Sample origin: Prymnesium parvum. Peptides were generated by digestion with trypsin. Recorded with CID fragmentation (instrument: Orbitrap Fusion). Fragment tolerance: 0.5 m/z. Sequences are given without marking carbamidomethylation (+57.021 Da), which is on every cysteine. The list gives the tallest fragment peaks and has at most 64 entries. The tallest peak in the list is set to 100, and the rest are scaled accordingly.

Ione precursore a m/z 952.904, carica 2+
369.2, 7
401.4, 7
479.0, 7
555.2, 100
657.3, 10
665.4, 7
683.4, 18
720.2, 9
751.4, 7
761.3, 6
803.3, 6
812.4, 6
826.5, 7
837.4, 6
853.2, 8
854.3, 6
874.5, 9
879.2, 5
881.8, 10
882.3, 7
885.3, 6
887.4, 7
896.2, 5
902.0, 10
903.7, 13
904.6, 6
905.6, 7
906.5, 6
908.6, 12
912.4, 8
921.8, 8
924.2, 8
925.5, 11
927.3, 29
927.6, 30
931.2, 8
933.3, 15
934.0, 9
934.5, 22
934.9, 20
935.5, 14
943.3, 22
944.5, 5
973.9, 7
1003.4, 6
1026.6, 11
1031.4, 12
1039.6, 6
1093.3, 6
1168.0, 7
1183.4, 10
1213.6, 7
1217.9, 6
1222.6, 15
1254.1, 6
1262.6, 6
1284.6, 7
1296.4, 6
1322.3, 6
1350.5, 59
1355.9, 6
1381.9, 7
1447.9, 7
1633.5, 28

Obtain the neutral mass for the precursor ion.
M = (m/z − 1.00728) × 2 = 1903.793 Da.

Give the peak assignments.
555.2 y5, 1350.5 b12, 927.6 y8, 1633.5 b15, 683.4 y6, 1222.6 b11, 1026.6 y9, 1284.6 y11, 665.4 y6-H2O, 401.4 y3, 1093.3 b10, 812.4 y7, 879.2 b8

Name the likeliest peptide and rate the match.
GYAAEEEEVDEQPGEPR (confidence 0.99)

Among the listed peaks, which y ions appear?
y3, y5, y6, y7, y8, y9 and y11.

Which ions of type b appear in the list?
b8, b10, b11, b12 and b15.